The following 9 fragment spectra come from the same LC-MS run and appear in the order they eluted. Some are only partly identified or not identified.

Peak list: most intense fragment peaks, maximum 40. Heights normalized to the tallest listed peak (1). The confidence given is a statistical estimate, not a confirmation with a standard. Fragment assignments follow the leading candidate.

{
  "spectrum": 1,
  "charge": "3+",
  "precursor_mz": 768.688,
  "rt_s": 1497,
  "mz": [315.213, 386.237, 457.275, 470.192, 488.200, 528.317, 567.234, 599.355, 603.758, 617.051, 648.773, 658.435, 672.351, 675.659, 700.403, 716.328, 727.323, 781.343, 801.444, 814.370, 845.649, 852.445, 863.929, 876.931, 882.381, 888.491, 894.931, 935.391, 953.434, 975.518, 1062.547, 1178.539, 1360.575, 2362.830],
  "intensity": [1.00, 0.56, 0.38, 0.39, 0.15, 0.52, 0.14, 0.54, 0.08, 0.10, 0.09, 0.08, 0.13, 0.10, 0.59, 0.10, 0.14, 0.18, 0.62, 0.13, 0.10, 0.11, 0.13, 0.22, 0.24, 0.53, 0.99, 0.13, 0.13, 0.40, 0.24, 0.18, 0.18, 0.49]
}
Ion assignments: -
Assignment: unidentified
Observed mass: 2303.042 Da

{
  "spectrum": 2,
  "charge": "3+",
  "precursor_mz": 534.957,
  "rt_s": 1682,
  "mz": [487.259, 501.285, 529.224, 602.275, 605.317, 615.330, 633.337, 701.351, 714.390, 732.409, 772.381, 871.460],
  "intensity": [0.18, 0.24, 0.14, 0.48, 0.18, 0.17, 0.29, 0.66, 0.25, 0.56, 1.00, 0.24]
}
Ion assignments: 772.38 y7, 701.35 y6, 732.41 b7, 602.28 y5, 633.34 b6, 714.39 b7-H2O, 871.46 y8, 501.29 b10++, 487.26 y4, 615.33 b6-H2O
Assignment: FKNVGSVVAVDQDPK, probability 0.90
Monoisotopic mass: 1601.8413 Da
Explained intensity: 93%
Cleavages seen: 6 of 14
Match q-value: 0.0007
Observed mass: 1601.849 Da

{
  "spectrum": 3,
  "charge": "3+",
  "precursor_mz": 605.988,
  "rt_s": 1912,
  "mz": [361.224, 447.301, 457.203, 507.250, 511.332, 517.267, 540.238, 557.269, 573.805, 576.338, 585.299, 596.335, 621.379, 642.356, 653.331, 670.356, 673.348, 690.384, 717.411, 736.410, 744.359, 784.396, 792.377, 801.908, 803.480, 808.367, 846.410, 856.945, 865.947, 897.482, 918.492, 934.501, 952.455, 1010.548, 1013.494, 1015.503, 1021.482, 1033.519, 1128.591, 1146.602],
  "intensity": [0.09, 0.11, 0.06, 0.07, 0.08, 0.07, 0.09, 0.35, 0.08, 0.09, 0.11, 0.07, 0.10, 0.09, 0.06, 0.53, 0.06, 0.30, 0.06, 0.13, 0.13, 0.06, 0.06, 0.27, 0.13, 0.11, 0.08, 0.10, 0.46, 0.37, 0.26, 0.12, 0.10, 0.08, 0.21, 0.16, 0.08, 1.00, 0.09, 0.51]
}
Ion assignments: -
Assignment: unassigned
Observed mass: 1814.942 Da

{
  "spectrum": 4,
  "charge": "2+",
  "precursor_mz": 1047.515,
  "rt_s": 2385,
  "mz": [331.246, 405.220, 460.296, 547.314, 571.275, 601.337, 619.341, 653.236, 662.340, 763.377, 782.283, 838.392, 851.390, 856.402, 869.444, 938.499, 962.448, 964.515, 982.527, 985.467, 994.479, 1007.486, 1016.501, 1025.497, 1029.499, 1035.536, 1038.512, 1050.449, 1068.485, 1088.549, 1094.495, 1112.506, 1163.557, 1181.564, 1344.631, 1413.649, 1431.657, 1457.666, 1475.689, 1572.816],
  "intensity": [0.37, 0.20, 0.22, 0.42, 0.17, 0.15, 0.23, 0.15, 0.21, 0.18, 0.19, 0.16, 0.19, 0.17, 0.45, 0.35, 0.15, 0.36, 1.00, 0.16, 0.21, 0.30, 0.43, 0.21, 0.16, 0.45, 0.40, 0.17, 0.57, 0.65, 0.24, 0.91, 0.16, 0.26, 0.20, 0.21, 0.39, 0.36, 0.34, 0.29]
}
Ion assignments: 982.53 b8, 1112.51 y10, 869.44 b7, 547.31 y5, 1038.51 parent-H2O++, 964.52 b8-H2O, 1457.67 y13-H2O, 1475.69 y13, 1094.50 y10-H2O, 619.34 b5, 662.34 y6, 405.22 b3, 763.38 y7, 601.34 b5-H2O, 653.24 internal PD(+23.96)LTDS
Assignment: KFETLSYLPDLTDSELAK and an aluminium ion in place of three protons (+23.958 Da), position not fixed by the fragments, probability 0.40
Observed mass: 2093.015 Da

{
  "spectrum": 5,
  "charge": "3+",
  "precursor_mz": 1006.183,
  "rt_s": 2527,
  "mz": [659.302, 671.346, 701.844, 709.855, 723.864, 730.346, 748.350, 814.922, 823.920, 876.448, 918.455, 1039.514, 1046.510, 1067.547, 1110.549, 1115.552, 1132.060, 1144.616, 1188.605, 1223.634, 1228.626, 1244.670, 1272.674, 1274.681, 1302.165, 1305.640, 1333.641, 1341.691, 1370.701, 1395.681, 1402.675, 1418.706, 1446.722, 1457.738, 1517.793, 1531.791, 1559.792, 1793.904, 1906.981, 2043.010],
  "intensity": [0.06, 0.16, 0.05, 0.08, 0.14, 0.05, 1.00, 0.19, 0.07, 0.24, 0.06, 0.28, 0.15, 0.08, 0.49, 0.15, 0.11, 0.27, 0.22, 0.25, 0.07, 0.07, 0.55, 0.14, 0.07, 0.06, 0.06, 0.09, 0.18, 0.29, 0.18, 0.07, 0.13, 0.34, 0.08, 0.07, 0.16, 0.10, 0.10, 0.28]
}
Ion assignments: 748.35 y7, 1272.67 b11, 1110.55 y10, 1457.74 y13, 1395.68 y24++, 1039.51 y9, 1144.62 b10, 1223.63 y11, 876.45 y8, 814.92 b14-H2O++, 1370.70 y12, 1559.79 b13, 723.86 b12++, 1446.72 b12, 1906.98 b16, 1793.90 b15, 823.92 b14++, 1244.67 a11, 659.30 internal PPSFTE, 730.35 y7-H2O
Assignment: IIGFDNTRQVQC(+71.04)ISFIAYKPPSFTEA, probability 0.40
Observed mass: 3015.527 Da

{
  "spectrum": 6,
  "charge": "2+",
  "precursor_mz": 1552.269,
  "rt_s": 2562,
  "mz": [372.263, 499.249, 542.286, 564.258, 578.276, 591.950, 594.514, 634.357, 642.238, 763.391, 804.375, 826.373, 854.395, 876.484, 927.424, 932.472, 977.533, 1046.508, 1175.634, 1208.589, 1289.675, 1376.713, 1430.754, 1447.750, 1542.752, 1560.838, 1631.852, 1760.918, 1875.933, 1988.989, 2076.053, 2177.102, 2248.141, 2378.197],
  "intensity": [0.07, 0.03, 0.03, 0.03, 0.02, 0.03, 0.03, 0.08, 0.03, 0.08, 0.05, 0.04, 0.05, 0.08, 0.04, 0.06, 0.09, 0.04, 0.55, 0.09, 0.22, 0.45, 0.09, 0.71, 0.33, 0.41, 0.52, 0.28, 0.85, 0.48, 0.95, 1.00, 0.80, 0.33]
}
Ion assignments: 2177.10 y20, 2076.05 y19, 1875.93 y17, 2248.14 y21, 1447.75 y13, 1175.63 y10, 1631.85 y15, 1376.71 y12, 1560.84 y14, 1542.75 parent-NH3++, 1760.92 y16, 1289.68 y11, 1208.59 b11-H2O, 977.53 y8, 876.48 y7, 634.36 y5, 763.39 y6, 372.26 y3, 854.40 b7, 542.29 internal PTTLE, 578.28 b5
Assignment: VLYDSFEATSLDEALASNPTTLEFDKPK selected as M+2, probability 0.99
Monoisotopic mass: 3100.5128 Da
Explained intensity: 86%
Cleavages seen: 17 of 27
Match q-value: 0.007
Observed mass: 3102.523 Da (M+2 peak)

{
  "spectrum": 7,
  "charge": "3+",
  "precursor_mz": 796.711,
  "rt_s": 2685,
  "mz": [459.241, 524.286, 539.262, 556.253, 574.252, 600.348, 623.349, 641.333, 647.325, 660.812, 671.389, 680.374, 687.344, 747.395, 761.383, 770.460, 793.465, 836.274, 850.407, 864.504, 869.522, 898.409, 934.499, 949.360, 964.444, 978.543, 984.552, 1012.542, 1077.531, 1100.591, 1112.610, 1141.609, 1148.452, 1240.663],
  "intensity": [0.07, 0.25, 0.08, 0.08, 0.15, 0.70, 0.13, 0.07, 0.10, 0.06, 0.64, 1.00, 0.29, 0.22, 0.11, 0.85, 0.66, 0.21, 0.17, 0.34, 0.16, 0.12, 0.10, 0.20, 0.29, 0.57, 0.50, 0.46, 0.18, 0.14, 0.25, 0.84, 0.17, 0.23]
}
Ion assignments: 680.37 y6, 1141.61 y10, 793.47 y7, 978.54 y9, 864.50 y8, 524.29 y4, 1240.66 y11, 836.27 b7, 949.36 b8, 1148.45 b10, 623.35 y5
Assignment: W(+3.99)DGDDQDLAQVYNALGVSYVR, probability 0.80
Observed mass: 2387.111 Da

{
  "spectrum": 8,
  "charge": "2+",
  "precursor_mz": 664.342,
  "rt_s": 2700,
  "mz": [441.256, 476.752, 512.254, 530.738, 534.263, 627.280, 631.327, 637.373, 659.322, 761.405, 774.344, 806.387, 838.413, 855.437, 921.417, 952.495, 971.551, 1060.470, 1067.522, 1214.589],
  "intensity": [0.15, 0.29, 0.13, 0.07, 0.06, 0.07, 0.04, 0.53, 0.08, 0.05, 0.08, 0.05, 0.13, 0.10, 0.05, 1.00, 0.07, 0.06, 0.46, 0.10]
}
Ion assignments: 952.50 y7, 637.37 y5, 1067.52 y8, 476.75 y7++, 441.26 y3, 838.41 y6-NH3, 512.25 internal PW(+31.99)PV, 1214.59 y9, 855.44 y6, 659.32 internal PW(+31.99)PVF, 534.26 y8++, 806.39 internal PW(+31.99)PVFF
Assignment: LFDPW(+31.99)PVFFK, probability 0.90
Monoisotopic mass: 1326.6649 Da
Explained intensity: 86%
Cleavages seen: 6 of 9
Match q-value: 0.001
Observed mass: 1326.669 Da

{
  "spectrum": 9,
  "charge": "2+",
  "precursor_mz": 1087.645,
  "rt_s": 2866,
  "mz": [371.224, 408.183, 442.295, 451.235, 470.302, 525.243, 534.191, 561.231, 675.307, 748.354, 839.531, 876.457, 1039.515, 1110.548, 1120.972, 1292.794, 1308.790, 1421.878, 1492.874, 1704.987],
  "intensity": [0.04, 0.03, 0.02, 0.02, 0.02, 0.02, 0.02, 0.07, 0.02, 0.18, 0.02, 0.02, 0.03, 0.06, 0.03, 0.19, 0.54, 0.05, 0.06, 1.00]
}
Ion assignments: 1704.99 y16, 1308.79 y12, 1421.88 y13, 371.22 b4, 470.30 b5, 839.53 y7
Assignment: IVTGVPDAIP(+15.99)VIGSPLVELLR, probability 0.35
Observed mass: 2173.275 Da

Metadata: The biological source of the sample is Arabidopsis thaliana. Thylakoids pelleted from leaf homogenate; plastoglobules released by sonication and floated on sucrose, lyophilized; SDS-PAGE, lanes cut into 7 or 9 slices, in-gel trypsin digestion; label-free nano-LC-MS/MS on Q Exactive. Digest: trypsin. Instrument used: Q Exactive.